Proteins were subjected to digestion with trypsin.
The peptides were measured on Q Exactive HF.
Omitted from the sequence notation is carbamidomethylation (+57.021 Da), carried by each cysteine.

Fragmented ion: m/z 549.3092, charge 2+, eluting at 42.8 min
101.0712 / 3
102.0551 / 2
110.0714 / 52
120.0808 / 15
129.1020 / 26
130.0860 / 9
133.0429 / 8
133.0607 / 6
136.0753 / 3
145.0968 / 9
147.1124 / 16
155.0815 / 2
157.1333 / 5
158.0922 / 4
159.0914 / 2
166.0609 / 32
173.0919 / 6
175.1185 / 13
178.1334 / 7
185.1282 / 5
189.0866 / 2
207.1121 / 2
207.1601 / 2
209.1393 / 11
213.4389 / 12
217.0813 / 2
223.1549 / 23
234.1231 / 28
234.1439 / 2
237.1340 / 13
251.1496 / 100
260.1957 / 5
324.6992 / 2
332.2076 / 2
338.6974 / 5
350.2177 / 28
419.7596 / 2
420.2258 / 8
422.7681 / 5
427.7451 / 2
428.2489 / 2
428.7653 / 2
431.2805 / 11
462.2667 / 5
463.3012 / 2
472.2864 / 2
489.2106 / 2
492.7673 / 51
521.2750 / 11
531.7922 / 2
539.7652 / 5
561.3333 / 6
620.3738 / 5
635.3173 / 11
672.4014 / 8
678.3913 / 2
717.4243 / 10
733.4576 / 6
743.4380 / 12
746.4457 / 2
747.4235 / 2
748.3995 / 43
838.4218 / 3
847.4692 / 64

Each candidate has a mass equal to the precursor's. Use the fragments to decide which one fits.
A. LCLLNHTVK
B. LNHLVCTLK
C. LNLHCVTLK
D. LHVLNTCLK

Selected: D, LHVLNTCLK. Counting the matched b and y ions gives 2 for A, 5 for B, 4 for C and 13 for D.

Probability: 99%
Assigned peaks: 251.15 (b2), 847.47 (y7), 110.07 (imm(H)), 492.77 (y8++), 748.40 (y6), 350.22 (b3), 129.10 (y1-H2O), 223.15 (a2), 147.11 (y1), 237.13 (int(HV)), 209.14 (int(HV-CO)), 521.28 (y4), 635.32 (y5), 130.09 (y1-NH3), 420.23 (y3), 133.04 (imm(C(cam))), 260.20 (y2), 838.42 (b7), 332.21 (b3-H2O), 489.21 (int(LNTC)), 428.25 (int(VLNT)), 463.30 (b4), 678.39 (b6)